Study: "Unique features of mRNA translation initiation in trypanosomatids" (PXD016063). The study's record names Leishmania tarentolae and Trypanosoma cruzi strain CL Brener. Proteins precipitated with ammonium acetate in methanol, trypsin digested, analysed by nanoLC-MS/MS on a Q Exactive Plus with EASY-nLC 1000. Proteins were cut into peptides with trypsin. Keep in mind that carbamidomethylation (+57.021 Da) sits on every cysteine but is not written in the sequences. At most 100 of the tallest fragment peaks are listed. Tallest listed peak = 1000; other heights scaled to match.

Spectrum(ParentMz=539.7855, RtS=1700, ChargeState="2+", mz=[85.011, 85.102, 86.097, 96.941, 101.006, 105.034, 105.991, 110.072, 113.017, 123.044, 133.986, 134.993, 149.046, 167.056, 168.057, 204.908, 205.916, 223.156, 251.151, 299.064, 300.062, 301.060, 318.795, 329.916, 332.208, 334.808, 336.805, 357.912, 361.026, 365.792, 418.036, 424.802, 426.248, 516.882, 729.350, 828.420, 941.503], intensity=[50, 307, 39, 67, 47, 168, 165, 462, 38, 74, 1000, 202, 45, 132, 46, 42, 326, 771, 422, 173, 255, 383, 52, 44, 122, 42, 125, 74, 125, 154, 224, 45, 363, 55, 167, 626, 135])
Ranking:
#1 HIVSSEPPGR | very likely
Mods: none; Formula: C46H75N15O15; Share of listed intensity explained: 41%; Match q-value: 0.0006
Fragment matches: 223.156 (a2+); 828.420 (y8+); 110.072 (Imm-H); 251.151 (b2+); 426.248 (y4+); 729.350 (y7+); 941.503 (y9+); 332.208 (b3-H2O+); 86.097 (Imm-L/I)